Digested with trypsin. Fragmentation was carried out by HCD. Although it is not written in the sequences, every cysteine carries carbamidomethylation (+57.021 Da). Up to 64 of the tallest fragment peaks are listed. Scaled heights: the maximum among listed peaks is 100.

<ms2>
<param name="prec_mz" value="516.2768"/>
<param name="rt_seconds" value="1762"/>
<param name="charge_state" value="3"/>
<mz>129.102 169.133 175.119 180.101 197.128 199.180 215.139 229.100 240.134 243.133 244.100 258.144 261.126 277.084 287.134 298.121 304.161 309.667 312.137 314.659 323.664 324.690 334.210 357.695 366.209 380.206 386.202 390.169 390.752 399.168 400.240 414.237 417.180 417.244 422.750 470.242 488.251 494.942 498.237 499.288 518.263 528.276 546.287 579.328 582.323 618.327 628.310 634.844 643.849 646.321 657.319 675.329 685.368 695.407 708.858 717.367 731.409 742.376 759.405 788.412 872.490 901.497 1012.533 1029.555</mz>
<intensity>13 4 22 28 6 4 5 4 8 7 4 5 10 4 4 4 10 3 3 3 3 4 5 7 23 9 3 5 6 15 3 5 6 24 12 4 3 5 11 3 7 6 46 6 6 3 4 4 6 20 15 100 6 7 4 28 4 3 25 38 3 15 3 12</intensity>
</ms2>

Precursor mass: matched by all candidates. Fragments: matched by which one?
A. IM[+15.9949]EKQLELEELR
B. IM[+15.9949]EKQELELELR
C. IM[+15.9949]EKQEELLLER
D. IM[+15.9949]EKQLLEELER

Answer: D
A count of matched b and y ions gives 16 for A, 12 for B, 13 for C and 19 for D.

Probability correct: 99%
Assignments: y1 (175.119); b2-CH4SO (197.128); LE-CO internal (215.139); EK-H2O internal (240.134); LE internal (243.133); EK internal (258.144); b2 (261.126); M[+15.9949]E internal (277.084); y2-NH3 (287.134); y2 (304.161); b5-H2O^2 (314.659); b5^2 (323.664); b6^2 (380.206); EKQ internal (386.202); b3 (390.169); y3 (417.244); prec-CH4SO^3 (494.942); EKQL internal (499.288); b4 (518.263); y4-H2O (528.276); y4 (546.287); y9^2 (579.328); b5-CH4SO (582.323); a5 (618.327); b5-H2O (628.310); y10-H2O^2 (634.844); y10^2 (643.849); b5 (646.321); y5-H2O (657.319); y5 (675.329); y11-CH4SO^2 (685.368); b6-CH4SO (695.407); y11-NH3^2 (708.858); y11^2 (717.367); a6 (731.409); b6-NH3 (742.376); b6 (759.405); y6 (788.412); b7 (872.490); y7 (901.497); y8-NH3 (1012.533); y8 (1029.555)